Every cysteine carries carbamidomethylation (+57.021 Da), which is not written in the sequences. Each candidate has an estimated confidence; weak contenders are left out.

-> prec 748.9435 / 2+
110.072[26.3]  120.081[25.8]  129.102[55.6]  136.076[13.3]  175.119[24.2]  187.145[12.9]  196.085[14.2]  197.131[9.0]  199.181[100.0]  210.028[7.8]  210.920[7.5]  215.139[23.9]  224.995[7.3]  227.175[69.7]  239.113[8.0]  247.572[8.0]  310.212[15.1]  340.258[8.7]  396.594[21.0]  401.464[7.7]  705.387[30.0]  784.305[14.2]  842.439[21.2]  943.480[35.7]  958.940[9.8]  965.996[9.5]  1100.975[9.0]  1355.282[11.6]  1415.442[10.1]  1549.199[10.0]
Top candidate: LILTLTHGSVVSTR 90%
Modified residues: none
Monoisotopic mass: 1495.8722 Da
Share of listed intensity explained: 58%
Cleavages seen: 6 of 13
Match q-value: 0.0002
Species: Mus musculus
Order not shown by the fragments: T4-L5, G8-T13
Annotation: 110.072 [immonium H] | 175.119 [y1] | 187.145 [internal LT-CO] | 199.181 [a2] | 215.139 [internal LT] | 227.175 [b2] | 239.113 [internal TH] | 340.258 [b3] | 705.387 [y7] | 842.439 [y8] | 943.480 [y9]

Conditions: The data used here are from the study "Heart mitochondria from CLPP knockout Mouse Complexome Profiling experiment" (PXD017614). This one is from Mus musculus. Experimental condition: material: heart mitochondria; extract: digitonin, BN-PAGE gel slices. Proteolytic enzyme: trypsin. Spectrometer: Q Exactive. Multiply charged fragments may be listed at their singly charged m/z, since the data were charge-deconvoluted.